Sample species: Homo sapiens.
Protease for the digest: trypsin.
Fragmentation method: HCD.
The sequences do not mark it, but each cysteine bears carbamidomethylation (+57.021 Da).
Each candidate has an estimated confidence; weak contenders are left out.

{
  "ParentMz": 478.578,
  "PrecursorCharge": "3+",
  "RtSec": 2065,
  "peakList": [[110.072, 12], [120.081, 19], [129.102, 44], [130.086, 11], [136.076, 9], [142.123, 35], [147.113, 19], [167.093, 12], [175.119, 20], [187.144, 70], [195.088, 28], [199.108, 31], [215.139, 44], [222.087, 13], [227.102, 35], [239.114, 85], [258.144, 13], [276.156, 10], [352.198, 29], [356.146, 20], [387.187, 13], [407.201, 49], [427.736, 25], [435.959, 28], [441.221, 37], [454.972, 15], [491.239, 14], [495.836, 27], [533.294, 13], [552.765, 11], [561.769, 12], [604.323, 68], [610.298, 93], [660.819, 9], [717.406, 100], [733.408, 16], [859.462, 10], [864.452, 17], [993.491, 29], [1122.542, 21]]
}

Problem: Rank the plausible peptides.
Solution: ITPEEMSLKEEK [very high]

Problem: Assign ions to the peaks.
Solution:
y1: 147.11
y2: 276.16
y4: 533.29
y6: 733.41
y7: 864.45
y8: 993.49
y9: 1122.54
y9++: 561.77
y10++: 610.30
y10+++: 407.20
y11++: 660.82
b2: 215.14
y1-H2O: 129.10
y1-NH3: 130.09
y2-H2O: 258.14
y3-H2O: 387.19
y9-H2O++: 552.77
a2: 187.14
int(PEE): 356.15